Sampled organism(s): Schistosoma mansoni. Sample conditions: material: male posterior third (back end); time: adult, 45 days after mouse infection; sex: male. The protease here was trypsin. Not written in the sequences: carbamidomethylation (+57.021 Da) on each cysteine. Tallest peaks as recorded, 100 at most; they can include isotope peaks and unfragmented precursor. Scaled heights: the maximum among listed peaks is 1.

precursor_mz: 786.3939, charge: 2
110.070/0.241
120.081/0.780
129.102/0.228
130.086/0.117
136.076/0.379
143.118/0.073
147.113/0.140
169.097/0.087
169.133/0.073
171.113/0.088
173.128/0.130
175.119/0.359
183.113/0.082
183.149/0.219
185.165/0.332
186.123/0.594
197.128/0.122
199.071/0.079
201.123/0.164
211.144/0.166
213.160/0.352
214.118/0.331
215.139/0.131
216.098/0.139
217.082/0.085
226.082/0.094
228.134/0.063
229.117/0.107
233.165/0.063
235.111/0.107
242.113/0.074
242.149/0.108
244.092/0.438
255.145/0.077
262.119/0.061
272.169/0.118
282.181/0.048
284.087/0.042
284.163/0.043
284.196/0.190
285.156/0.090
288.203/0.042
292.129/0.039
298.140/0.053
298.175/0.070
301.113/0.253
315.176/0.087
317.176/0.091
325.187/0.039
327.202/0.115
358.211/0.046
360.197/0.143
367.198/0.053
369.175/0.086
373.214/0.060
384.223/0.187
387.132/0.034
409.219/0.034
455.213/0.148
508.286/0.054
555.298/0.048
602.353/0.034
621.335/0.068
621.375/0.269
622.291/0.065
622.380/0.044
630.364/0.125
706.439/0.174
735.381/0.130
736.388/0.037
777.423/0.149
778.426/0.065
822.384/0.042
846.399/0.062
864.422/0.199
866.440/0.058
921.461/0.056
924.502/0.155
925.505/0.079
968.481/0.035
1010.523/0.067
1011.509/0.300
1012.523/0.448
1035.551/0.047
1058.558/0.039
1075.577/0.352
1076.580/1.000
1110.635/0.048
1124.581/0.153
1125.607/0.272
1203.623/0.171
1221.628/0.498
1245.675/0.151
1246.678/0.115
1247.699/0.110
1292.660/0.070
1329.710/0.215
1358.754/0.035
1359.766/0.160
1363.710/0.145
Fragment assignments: [(175.119, "y1 +R"), (272.169, "y2 +P"), (373.214, "y3 +T"), (630.364, "y6 +SGL"), (777.423, "y7 +F"), (924.502, "y8 +F"), (1011.509, "y9 +S"), (244.092, "b2 +NE"), (301.113, "b3 +G"), (255.145, "y2-NH3"), (226.082, "b2-H2O"), (284.087, "b3-NH3"), (216.098, "a2"), (292.129, "int FSG"), (120.081, "immonium F"), (778.426, "y7 iso1"), (925.505, "y8 iso1")]
Possible sequences:
1. NEGFLSFFSGLTPR: very high, 99%
Modified residues: none; Chemical formula: C73H106N18O21; Calculated mass: 1570.7780 Da; Bonds covered: 9 of 13; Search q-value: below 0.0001; Order not shown by the fragments: N1-E2, F4-L5, S9-L11